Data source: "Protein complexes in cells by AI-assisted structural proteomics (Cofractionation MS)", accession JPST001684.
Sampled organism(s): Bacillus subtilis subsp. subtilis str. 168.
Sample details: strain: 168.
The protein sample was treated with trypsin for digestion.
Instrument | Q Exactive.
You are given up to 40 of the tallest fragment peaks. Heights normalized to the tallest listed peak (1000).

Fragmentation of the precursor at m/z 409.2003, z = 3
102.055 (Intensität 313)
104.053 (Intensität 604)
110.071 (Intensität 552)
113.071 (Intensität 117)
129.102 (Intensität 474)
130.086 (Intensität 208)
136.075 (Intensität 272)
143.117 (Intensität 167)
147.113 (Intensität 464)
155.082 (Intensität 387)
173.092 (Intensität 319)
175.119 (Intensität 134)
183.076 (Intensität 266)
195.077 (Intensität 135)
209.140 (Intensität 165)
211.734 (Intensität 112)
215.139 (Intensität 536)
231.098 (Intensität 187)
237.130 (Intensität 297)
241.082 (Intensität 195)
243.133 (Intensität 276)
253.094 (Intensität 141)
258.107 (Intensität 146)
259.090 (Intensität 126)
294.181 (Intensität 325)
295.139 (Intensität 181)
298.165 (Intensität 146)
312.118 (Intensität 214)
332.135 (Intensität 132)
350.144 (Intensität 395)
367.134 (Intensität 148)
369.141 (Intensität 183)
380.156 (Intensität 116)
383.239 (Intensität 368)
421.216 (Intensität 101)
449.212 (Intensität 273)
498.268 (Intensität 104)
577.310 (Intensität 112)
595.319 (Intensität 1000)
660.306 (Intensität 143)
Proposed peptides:
1. IEEAGMPDHVK | confident, 99%
Modified residues: none
Molecular formula: C52H84N14O18S
Monoisotopic mass: 1224.5809 Da
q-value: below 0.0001
Protein: Lon protease 1 (lon1, P37945)
Ion assignments:
ion	m/z
y1	147.113
y3	383.239
y4	498.268
y5	595.319
y5^2	298.165
b2	243.133
y1-18	129.102
y1-17	130.086
y5-18	577.310
a2	215.139
internal EE-28	231.098
internal EE-18	241.082
internal DH	253.094
internal EAG	258.107
internal EE	259.090
internal PDH	350.144
internal PDHV	449.212
immonium E	102.055
immonium M	104.053
immonium H	110.071